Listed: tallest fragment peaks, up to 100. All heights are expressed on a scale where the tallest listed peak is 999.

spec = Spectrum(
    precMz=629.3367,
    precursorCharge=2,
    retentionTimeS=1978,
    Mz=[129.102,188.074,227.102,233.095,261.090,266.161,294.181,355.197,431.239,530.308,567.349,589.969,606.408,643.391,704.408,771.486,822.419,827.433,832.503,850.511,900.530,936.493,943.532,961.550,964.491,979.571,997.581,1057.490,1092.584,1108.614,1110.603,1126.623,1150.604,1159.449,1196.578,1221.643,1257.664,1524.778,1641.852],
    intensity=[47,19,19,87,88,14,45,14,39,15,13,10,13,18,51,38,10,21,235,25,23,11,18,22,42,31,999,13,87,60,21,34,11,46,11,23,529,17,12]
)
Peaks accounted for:
294.181 y2
431.239 y3
530.308 y4
643.391 y5
771.486 y6
900.530 y7
997.581 y8
1126.623 y9
261.090 b2
827.433 b7
964.491 b8
1092.584 b9
979.571 y8-H2O
1108.614 y9-H2O
233.095 a2
936.493 a8
1257.664 precursor
227.102 int. EP
266.161 int. HK
355.197 int. PEK
567.349 int. PEKLV
704.408 int. PEKLVH
ID: MEPEKLVHKF
Certainty: confident, 99%
PTMs: none
Formula: C58H92N14O15S
Calculated mass: 1256.6587 Da
Error: +0.1 ppm
Protein match: Neurabin-2 (PPP1R9B, Q96SB3)
Measured neutral mass: 1256.659 Da
Residues the ladder does not order: none

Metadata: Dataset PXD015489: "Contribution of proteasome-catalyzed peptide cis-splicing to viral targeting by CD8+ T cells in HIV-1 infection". The specimen is from Homo sapiens. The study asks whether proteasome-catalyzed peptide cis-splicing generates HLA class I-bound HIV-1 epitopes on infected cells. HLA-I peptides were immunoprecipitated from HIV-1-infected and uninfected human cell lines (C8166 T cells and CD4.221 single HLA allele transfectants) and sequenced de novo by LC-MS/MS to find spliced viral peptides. Sample conditions: strain: C8166; material: T cell line cells; treatment: uninfected; extract: HLA class I-bound peptides (W6/32 immunoprecipitation). Take into account that no protease digestion was applied to these peptides. Instrument of acquisition: Orbitrap Fusion Lumos.